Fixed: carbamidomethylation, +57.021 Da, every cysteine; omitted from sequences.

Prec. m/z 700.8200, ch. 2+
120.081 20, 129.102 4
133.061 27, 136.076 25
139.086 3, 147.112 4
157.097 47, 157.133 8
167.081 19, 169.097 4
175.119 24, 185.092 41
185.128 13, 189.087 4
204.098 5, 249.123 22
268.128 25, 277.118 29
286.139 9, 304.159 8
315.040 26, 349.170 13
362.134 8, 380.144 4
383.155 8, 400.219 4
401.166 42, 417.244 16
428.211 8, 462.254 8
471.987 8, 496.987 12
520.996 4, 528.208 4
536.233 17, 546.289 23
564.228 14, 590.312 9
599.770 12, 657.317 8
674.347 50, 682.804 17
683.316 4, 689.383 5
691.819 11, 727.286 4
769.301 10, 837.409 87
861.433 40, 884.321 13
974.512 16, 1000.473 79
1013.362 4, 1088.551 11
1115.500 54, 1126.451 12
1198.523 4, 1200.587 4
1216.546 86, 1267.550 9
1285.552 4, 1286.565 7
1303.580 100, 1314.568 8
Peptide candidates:
  PSTDYYQELQ[Deamidated]R	secure
Modifications: deamidation on Q10; Calculated monoisotopic mass: 1399.6256 Da; Precursor error: -0.1 ppm; Share of listed intensity explained: 68%; Bond coverage: 10 of 10
Peak assignments: Imm-Y (136.076), a2 (157.097), b2-18 (167.081), y1 (175.119), b2 (185.092), internal-ST (189.087), b3-18 (268.128), b3 (286.139), y2 (304.159), internal-TDY-18 (362.134), internal-TDY (380.144), b4-18 (383.155), y3-17 (400.219), b4 (401.166), y3 (417.244), a5 (536.233), y4 (546.289), b5 (564.228), y9-18^2 (599.770), y5-17 (657.317), y5 (674.347), parent-18^2 (691.819), b6 (727.286), y6 (837.409), y7 (1000.473), y8 (1115.500), y9 (1216.546), y10 (1303.580)

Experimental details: The sample is from Homo sapiens. Precursors were fragmented using HCD.